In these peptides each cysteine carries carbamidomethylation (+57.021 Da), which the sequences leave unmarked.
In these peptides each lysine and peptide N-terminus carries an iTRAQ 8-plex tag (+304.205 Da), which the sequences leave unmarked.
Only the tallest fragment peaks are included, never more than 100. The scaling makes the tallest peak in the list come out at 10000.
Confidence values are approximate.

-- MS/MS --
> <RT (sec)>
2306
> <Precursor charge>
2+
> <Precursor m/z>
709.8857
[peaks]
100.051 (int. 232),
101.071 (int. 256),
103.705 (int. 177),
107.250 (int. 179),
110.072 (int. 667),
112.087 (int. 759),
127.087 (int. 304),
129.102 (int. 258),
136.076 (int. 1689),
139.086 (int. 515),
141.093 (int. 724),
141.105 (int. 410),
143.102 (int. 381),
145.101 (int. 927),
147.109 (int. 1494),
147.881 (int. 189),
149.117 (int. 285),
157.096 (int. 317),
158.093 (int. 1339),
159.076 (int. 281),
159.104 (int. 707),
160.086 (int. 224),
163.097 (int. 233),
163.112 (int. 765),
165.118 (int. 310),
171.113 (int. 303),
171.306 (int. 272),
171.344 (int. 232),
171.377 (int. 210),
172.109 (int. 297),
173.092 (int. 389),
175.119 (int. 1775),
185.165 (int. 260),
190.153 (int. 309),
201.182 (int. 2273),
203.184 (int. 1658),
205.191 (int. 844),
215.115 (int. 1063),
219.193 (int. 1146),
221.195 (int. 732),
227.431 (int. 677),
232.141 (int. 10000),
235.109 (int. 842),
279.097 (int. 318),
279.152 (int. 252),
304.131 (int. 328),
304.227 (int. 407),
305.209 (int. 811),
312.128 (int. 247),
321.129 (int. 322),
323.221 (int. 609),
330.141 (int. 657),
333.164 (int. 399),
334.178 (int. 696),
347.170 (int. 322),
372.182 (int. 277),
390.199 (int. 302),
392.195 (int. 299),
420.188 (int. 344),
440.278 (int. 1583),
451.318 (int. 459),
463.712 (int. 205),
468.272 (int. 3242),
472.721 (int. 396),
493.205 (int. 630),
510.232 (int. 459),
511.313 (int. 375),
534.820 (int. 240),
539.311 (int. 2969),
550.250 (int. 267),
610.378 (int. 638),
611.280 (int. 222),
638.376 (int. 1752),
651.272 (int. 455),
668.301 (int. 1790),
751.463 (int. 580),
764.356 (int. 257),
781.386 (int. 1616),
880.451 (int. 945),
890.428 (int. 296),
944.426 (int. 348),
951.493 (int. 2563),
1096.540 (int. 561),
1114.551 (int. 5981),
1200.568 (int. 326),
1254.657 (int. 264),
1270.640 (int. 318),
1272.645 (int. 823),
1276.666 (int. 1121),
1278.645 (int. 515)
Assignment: YAVIGTYDGR
Estimated confidence: strong, 90%
Modifications: only the fixed ones
Monoisotopic mass: 1417.7508 Da
Mass error: +4.2 ppm
Share of listed intensity explained: 51%
Bonds covered: 9 of 9
Taxon: Capra hircus
Neutral mass: 1417.757 Da
Assignments:
- 112.087: R-NH3 immonium
- 136.076: Y immonium
- 158.093: y1-NH3+
- 159.076: internal-GT
- 171.113: internal-AV
- 175.119: y1+
- 215.115: y2-NH3+
- 232.141: y2+
- 279.097: internal-YD
- 330.141: y3-NH3+
- 347.170: y3+
- 440.278: a1+
- 468.272: b1+
- 493.205: y4-NH3+
- 510.232: y4+
- 511.313: a2+
- 539.311: b2+
- 610.378: a3+
- 611.280: y5+
- 638.376: b3+
- 651.272: y6-NH3+
- 668.301: y6+
- 751.463: b4+
- 764.356: y7-NH3+
- 781.386: y7+
- 880.451: y8+
- 951.493: y9+

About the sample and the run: Source species: Capra hircus. Protease for the digest: trypsin. Instrument: Q Exactive HF.